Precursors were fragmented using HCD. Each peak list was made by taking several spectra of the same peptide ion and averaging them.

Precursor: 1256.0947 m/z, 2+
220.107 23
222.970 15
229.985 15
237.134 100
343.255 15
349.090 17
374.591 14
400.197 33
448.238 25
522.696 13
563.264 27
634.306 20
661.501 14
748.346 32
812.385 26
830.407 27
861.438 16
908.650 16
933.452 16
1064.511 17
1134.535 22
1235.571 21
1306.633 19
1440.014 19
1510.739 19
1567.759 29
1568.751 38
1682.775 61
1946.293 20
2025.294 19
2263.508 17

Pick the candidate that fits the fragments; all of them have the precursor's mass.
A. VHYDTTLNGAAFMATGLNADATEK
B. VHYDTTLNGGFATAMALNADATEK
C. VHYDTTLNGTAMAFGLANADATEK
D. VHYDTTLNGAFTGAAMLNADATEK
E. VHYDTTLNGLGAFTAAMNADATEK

Candidate B: VHYDTTLNGGFATAMALNADATEK. Matched ions (b and y): 10 for A, 13 for B, 9 for C, 11 for D and 9 for E.

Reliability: 99%
What each peak is:
mz,ion
448.238,y4
563.264,y5
634.306,y6
748.346,y7
861.438,y8
1134.535,y11
1235.571,y12
1306.633,y13
1510.739,y15
1567.759,y16
237.134,b2
400.197,b3
830.407,b7
812.385,b7-H2O
1568.751,y16 13C